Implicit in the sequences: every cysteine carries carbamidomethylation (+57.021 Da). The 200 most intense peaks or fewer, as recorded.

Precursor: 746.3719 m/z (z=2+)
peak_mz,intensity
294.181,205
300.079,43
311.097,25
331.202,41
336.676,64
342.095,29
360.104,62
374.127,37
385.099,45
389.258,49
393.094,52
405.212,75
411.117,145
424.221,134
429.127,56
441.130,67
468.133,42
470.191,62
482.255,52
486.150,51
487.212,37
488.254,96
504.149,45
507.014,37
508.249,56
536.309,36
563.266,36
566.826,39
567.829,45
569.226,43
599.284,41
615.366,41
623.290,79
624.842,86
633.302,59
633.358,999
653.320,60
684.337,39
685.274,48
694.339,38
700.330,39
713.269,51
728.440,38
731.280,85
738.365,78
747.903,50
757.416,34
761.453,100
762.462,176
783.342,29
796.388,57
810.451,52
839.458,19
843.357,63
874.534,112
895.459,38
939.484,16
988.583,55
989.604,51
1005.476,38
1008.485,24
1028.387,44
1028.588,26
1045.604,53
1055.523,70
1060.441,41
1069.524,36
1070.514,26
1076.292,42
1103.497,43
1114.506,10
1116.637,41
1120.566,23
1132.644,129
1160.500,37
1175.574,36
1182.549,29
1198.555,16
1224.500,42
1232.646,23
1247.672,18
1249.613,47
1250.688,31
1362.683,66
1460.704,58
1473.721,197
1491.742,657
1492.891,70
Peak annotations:
  633.358 y5
  294.181 y2
  1132.644 y10
  874.534 y7
  761.453 y6
  731.280 b7
  405.212 y3-H2O
  1362.683 y12
  360.104 b3
  429.127 b4-H2O
  988.583 y8
  1045.604 y9
  713.269 b7-H2O
  486.150 b5-H2O
  504.149 b5
  566.826 y10 2+
  1069.524 b10
  536.309 y4
  342.095 b3-H2O
  1028.588 y9-NH3
  1247.672 y11
  1198.555 b11
Assignment: EDDSGNLKPLEFK [99%]
Chemical formula: C65H102N16O24; Precursor mass error: +2.7 ppm; Bond coverage: 11 of 12; Residues whose order the peaks leave open: F12-K13

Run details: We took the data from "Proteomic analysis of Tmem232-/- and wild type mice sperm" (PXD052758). The biological material was derived from Mus musculus. Conditions of this sample: material: sperm from caudal epididymis; time: 8 weeks old; multiplexed genotypes: Tmem232 knockout and wild type. The protease used was trypsin. Note that the instrument was timsTOF Pro. Fragments with a clear isotope pattern were recalculated as singly charged ions.